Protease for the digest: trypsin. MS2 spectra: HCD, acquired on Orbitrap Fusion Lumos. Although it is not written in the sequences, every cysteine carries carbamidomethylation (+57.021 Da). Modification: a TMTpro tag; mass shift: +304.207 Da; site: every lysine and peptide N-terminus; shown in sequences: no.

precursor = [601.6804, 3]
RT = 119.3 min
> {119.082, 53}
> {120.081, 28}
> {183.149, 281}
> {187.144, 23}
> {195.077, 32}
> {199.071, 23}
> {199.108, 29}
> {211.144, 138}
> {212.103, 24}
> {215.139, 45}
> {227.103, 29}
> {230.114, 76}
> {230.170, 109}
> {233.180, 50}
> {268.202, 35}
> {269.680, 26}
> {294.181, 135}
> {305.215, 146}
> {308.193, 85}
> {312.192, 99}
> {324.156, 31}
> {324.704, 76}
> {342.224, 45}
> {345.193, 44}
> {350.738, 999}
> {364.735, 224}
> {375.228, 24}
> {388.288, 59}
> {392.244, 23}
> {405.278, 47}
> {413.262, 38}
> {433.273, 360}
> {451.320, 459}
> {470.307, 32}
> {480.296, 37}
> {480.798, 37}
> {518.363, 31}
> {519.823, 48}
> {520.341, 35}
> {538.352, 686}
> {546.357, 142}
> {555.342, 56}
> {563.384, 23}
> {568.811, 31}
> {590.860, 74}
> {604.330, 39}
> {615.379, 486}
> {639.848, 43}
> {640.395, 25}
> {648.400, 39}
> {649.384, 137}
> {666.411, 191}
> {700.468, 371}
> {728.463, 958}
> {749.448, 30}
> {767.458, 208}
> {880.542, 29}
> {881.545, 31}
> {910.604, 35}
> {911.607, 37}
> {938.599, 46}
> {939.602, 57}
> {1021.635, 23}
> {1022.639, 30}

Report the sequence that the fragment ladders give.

Since the precursor at m/z 601.6804 has charge 3+, its neutral mass is 1802.019 Da.

In the y series, reading runs from the C-terminus and begins at water plus a proton (19.018):
y1 451.320: +432.302 = K(+304.21)
y2 538.352: +87.032 = S
y3 666.411: +128.059 = Q
y4 767.458: +101.047 = T
y5 880.542: +113.084 = L/I
The whole peptide (MH+) lies 922.48 above the last y ion, matching a gap that this step does not resolve

b ladder, starting at 1.007 for a proton, read from the N-terminus:
b1 433.273: +432.266 = Q with the terminal +304.21
b2 546.357: +113.084 = L/I

b 546.357 plus y 880.542 differs from the neutral mass plus two protons by 377.13 = a gap that this step does not resolve

Reading, N- to C-terminus: QL<gap 377.13>LTQSK (unresolved stretches are given as masses). Leu and Ile weigh the same, so both are written L.

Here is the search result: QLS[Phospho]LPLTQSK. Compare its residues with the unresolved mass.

- S[Phospho]LP: calculated 377.135, observed 377.13
The peptide's calculated mass is 1802.020 Da.

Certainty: high, 99%
Assignments: 451.320 y1; 538.352 y2; 269.680 y2 2+; 666.411 y3; 767.458 y4; 880.542 y5; 433.273 b1; 546.357 b2; 520.341 y2-H2O; 648.400 y3-H2O; 649.384 y3-NH3; 324.704 y3-H2O 2+; 749.448 y4-H2O; 375.228 y4-H2O 2+; 480.296 y6-H2O 2+; 615.379 b3-H3PO4; 728.463 b4-H3PO4; 938.599 b6-H3PO4; 405.278 a1; 518.363 a2; 183.149 LP-CO internal; 187.144 LT-CO internal; 211.144 LP internal; 212.103 TQ-H2O internal; 215.139 LT internal; 230.114 TQ internal; 294.181 PLT-H2O internal; 312.192 PLT internal; 305.215 intact tag; 480.798 y6-H2O 2+ iso1; 881.545 y5 iso1